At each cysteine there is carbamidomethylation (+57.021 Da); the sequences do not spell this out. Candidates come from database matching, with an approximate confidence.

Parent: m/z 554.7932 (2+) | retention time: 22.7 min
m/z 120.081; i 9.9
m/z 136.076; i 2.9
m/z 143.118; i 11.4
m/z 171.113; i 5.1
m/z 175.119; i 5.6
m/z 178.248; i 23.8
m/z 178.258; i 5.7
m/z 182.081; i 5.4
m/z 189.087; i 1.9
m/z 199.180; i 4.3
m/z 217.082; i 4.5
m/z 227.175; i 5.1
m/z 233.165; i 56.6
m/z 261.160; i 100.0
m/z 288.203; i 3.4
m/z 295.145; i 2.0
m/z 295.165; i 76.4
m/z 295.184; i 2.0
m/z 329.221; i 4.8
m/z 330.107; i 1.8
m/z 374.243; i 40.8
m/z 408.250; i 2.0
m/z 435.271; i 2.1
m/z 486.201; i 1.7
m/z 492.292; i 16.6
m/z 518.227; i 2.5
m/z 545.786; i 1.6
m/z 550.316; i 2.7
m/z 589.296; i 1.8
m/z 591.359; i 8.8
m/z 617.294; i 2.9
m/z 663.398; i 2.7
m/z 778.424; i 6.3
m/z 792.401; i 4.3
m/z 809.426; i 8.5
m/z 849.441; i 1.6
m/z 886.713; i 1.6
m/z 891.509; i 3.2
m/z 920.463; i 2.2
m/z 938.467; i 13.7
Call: GLEW(diox)VGFIR
Probability correct: 90%
Close rivals: none found
Modifications: dioxidation on W4 | Formula: C52H77N13O14 | Monoisotopic mass: 1107.5713 Da | Error: +0.5 ppm | Matched intensity: 22% | Bonds covered: 7 of 8 | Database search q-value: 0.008 | Source protein: Immunoglobulin heavy variable 3-49 (IGHV3-49, A0A0A0MS15)
Peak assignments: 492.292 -> y4; 938.467 -> y7; 143.118 -> a2; 120.081 -> immonium F; 591.359 -> y5; 809.426 -> y6; 175.119 -> y1; 171.113 -> b2; 792.401 -> y6-NH3; 288.203 -> y2; 617.294 -> b5; 518.227 -> b4; 920.463 -> y7-H2O; 435.271 -> y3; 589.296 -> a5; 545.786 -> precursor-H2O²⁺

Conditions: Sample source (organism): Homo sapiens. The protein sample was treated with trypsin for digestion. Which instrument and fragmentation? Orbitrap Fusion Lumos and HCD.